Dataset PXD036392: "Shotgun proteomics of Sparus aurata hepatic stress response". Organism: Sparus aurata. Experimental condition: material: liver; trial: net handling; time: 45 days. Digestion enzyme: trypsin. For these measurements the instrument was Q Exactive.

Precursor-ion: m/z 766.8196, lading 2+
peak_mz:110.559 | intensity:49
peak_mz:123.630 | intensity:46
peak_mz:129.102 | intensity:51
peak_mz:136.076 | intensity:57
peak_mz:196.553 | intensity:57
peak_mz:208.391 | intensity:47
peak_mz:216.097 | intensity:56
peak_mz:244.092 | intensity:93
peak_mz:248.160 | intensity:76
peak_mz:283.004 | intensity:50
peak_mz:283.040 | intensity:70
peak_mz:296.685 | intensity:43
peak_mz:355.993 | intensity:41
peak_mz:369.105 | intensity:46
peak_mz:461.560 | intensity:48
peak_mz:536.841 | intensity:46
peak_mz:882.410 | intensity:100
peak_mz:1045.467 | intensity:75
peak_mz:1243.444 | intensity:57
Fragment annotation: 129.102 y1-H2O; 136.076 imm(Y); 216.097 a2; 244.092 b2; 248.160 y2; 882.410 y7; 1045.467 y8
ID: NEDEYNNC(+57.02)FVTK
Estimated confidence: fairly confident, 90%
Monoisotopic mass: 1531.6249 Da | Cleavages seen: 4 of 11 | Protein: RNA helicase (MOV10, A0A671X2L5) | Residues: 715-726 | Organism: Sparus aurata | Precursor neutral mass: 1531.625 Da | Order not fixed by the main ion series: N1-E2, D3-E4, N6-V10, T11-K12